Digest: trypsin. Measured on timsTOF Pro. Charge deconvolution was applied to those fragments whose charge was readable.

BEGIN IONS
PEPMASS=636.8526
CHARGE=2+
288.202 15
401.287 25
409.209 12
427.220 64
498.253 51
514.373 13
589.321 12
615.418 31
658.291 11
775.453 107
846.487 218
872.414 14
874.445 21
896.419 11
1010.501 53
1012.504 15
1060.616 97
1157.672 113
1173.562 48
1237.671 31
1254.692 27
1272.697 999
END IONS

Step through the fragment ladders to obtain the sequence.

The 2+ precursor at m/z 636.8526 corresponds to a neutral mass of 1271.691 Da.

Reading the y ions from the C-terminus, with water plus a proton (19.018) as the start:
y2 288.202: +269.184 = tentatively L/I + R, order unknown
y3 401.287: +113.085 = L/I
y4 514.373: +113.086 = L/I
y5 615.418: +101.045 = T
y6 775.453: +160.035 = C(+57.02)
y7 846.487: +71.034 = A
y? 1060.616: +214.129 = tentatively L/I + T, order unknown
y? 1157.672: +97.056 = P
From: last y ion; to: whole peptide (MH+); difference: 115.03 = D

With a proton (1.007) as the starting point, the b ladder from the N-terminus reads:
b? 427.220: +426.213 = residues left unassigned
b? 498.253: +71.033 = A
b? 658.291: +160.038 = C(+57.02)
b? 872.414: +214.123 = tentatively L/I + T, order unknown
From: last b ion; to: whole peptide (MH+ - H2O); difference: 382.27 = residues left unassigned

These steps get as far as DP[214.129]AC[Carbamidomethyl]TLL[269.184], leaving the gaps open. L is written for L/I.

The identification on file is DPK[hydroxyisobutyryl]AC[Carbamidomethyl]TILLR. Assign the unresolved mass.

214.129 Da is K[hydroxyisobutyryl], whose residues add up to 214.132.
269.184 Da is LR, whose residues add up to 269.185.
The whole peptide comes to 1271.691 Da, against 1271.691 measured.

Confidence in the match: fairly confident, 90%
Peak assignments: {"288.202": "y2", "401.287": "y3", "409.209": "b3-H2O", "427.220": "b3", "498.253": "b4", "514.373": "y4", "615.418": "y5", "658.291": "b5", "775.453": "y6", "846.487": "y7", "872.414": "b7", "1060.616": "y8", "1157.672": "y9", "1272.697": "precursor"}